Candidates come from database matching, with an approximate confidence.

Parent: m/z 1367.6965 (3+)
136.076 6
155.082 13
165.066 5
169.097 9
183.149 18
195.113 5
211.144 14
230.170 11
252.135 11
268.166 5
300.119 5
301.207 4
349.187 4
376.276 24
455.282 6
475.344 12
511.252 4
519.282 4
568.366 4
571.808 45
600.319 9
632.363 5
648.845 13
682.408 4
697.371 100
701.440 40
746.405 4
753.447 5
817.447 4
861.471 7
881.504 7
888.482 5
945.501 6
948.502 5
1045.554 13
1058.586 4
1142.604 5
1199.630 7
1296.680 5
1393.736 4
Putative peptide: (+229.16)-AM(+15.99)AINAAGIGPPSEPSDPAVAGDPIYPPGPPSC(+57.02)PEVK(+229.16) (confidence 0.99)
Modified residues: a TMT 6/10/11-plex tag on the N-terminus, oxidation on M2, carbamidomethylation on C33 and a TMT 6/10/11-plex tag on K37; Molecular formula: C176[13C]8H288N42[15N]2O57S2; Theoretical neutral mass: 4100.0640 Da; Precursor error: +0.9 ppm; Share of listed intensity explained: 99%; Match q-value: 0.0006; From protein: Titin (Ttn, A2ASS6); Organism: Mus musculus; Stretches of unproven order: M2-A3, G10-Y26, P34-E35
Assigned peaks: 376.276 y1; 475.344 y2; 701.440 y4; 861.471 y5; 948.502 y6; 1045.554 y7; 1142.604 y8; 571.808 y8++; 1199.630 y9; 600.319 y9++; 1296.680 y10; 648.845 y10++; 1393.736 y11; 697.371 y11++; 301.207 b1; 519.282 b3; 632.363 b4; 746.405 b5; 817.447 b6; 888.482 b7; 945.501 b8; 1058.586 b9; 455.282 b3-CH4SO; 568.366 b4-CH4SO; 682.408 b5-CH4SO; 753.447 b6-CH4SO; 881.504 b8-CH4SO; 155.082 internal-GP; 169.097 internal-PA; 183.149 internal-PI-CO; 195.113 internal-PP; 211.144 internal-PI; 252.135 internal-GPP; 268.166 internal-IGP; 300.119 internal-PSD; 349.187 internal-PPGP; 511.252 internal-PAVAGD; 136.076 Y immonium; 230.170 whole tag

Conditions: The sample comes from Mus musculus. Sample details: strain: C57BL/6 background; material: tibialis anterior muscle; health: mixed: healthy and Duchenne muscular dystrophy models; time: 80 weeks of age; multiplexed genotypes: wild type, mdx, mdx52 (3 mice each); fraction: IEF fraction 09. The digestion used trypsin. Setup: Q Exactive, HCD.